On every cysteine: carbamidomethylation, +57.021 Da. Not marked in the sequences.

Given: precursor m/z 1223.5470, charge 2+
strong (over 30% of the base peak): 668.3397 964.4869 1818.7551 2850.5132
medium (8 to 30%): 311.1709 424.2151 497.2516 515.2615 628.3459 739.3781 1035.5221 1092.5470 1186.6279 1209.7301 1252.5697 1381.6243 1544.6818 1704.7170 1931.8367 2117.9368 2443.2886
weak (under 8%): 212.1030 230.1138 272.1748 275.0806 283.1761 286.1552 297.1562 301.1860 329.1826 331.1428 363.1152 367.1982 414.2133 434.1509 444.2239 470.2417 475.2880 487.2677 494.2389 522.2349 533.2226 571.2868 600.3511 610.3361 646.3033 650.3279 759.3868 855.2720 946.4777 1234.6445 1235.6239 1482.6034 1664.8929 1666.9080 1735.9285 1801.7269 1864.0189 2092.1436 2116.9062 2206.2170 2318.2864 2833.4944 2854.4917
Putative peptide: AGTVWINCYECGAPQAPFGGYK
Reliability: very strong
Lower-ranked matches: none in contention
Mods: only the fixed ones
Theoretical neutral mass: 2445.0882 Da
Precursor error: -3.6 ppm
Intensity explained: 67%
Cleavages seen: 16 of 21
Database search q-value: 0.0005
Labelled peaks: 964.4869 = y9, 668.3397 = y6, 1818.7551 = y16, 739.3781 = y7, 1252.5697 = y12, 1092.5470 = y11, 1931.8367 = y17, 1381.6243 = y13, 515.2615 = b5, 1704.7170 = y15, 1544.6818 = y14, 497.2516 = b5-H2O, 311.1709 = b4-H2O, 1035.5221 = y10, 424.2151 = y4, 628.3459 = b6, 2117.9368 = y18, 610.3361 = b6-H2O, 212.1030 = b3-H2O, 487.2677 = a5, 329.1826 = b4, 230.1138 = b3, 286.1552 = internal-VW, 571.2868 = y5, 600.3511 = a6, 367.1982 = y3, 522.2349 = internal-PFGGY, 297.1562 = internal-APQ, 414.2133 = internal-WIN, 1801.7269 = y16-NH3, 444.2239 = internal-GTVW, 301.1860 = a4, 1482.6034 = b13, 275.0806 = internal-NC

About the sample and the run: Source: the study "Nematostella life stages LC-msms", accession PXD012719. Sampled organism(s): Nematostella vectensis. The sample was digested using trypsin. Instrument used: Q Exactive. The software merged each recognised isotope cluster into one peak at charge 1.